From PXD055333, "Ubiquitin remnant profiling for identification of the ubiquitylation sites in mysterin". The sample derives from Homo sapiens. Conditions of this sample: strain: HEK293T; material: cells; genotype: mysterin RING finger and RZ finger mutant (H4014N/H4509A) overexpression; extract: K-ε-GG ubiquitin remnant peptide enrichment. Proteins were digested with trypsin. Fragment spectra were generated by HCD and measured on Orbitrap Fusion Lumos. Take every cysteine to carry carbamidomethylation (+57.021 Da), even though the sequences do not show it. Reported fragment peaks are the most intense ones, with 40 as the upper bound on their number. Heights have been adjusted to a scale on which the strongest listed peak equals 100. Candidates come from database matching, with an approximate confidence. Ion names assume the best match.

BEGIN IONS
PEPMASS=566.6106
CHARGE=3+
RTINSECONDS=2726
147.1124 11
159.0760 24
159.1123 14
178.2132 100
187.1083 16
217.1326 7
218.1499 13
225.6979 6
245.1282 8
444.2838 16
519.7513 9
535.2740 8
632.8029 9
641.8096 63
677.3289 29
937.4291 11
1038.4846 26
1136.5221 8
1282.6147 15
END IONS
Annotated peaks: {"147.1124": "y1 +K", "218.1499": "y2 +A", "535.2740": "y5 +TSE", "937.4291": "y7 +CK(gg)", "1038.4846": "y8 +T", "519.7513": "y8²⁺", "1282.6147": "y10 +PF", "641.8096": "y10²⁺", "677.3289": "y11²⁺ +A", "159.0760": "b2 +SA", "632.8029": "b11²⁺", "159.1123": "int. SV-CO", "187.1083": "int. SV", "217.1326": "int. PF-CO", "245.1282": "int. PF"}
Putative peptide: SASVAPFTCK(gg)TSEAK (confidence 0.99)
PTMs: a diglycine remnant of ubiquitin on K10
Error: +0.6 ppm
Matched intensity: 67%
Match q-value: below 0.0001
From protein: Nuclear pore complex protein Nup153 (NUP153, P49790)
Location: 1057-1071
Neutral mass: 1696.810 Da
Residues the ladder does not order: S1-A2, S3-V4, P6-F7, C9-K10, S12-E13